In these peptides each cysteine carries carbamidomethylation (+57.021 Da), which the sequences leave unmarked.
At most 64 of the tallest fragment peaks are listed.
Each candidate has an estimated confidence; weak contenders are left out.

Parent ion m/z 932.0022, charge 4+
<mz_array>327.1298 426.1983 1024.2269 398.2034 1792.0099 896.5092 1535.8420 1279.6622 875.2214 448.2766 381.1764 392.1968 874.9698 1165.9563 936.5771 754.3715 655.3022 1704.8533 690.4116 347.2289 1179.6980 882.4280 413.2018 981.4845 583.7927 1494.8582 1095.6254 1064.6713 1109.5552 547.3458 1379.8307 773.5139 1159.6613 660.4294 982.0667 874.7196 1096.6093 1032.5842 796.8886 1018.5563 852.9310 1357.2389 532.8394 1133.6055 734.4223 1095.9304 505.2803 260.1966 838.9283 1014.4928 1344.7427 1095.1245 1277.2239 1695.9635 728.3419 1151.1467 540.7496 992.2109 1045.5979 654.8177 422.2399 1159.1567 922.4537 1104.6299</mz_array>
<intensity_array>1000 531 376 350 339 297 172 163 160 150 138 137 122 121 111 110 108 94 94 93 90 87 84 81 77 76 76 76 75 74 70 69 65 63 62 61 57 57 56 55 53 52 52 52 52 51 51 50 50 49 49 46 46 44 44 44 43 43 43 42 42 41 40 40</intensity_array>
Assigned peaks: y2 at 260.20; y3 at 347.23; y4 at 448.28; y5 at 547.35; y6 at 660.43; y7 at 773.51; y8 at 936.58; y9 at 1064.67; y9^2+ at 532.84; y10 at 1179.70; y12^2+ at 690.41; y16 at 1792.01; y16^2+ at 896.51; y19^2+ at 1045.60; y20^2+ at 1095.12; y21^2+ at 1159.16; y23^2+ at 1277.22; y24^2+ at 1357.24; y27^2+ at 1535.84; y27^3+ at 1024.23; y30^3+ at 1133.61; y31^3+ at 1165.96; y31^4+ at 874.72; b6 at 655.30; b15^2+ at 882.43; PND internal at 327.13; PSLD internal at 413.20; PNDV internal at 426.20; PFICHV internal at 754.37; y31^4+ M+1 at 874.97; y31^4+ M+2 at 875.22; y20^2+ M+1 at 1095.63; y21^2+ M+1 at 1159.66
Call: TQPNDVPFICHVQVQGLPSLDSLDKYLLVTSLK (prob. 0.99)
Modifications: only the fixed ones
Formula: C168H270N42O51S
Matched intensity: 68%
Bonds covered: 20 of 32
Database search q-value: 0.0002
From protein: TldD/PmbA family (COPRO5265_1275, B5Y9Y1)
Position in protein: 325-357

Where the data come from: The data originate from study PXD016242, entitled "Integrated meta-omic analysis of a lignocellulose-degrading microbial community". Experimental condition: organism: SEM1b microbial consortium (Ruminiclostridium thermocellum, Coprothermobacter proteolyticus, Methanothermobacter thermautotrophicus and others); material: cells from culture; medium: spruce cellulose medium; time: 23 h. The digest was prepared with trypsin. Which instrument and fragmentation? Q Exactive and HCD.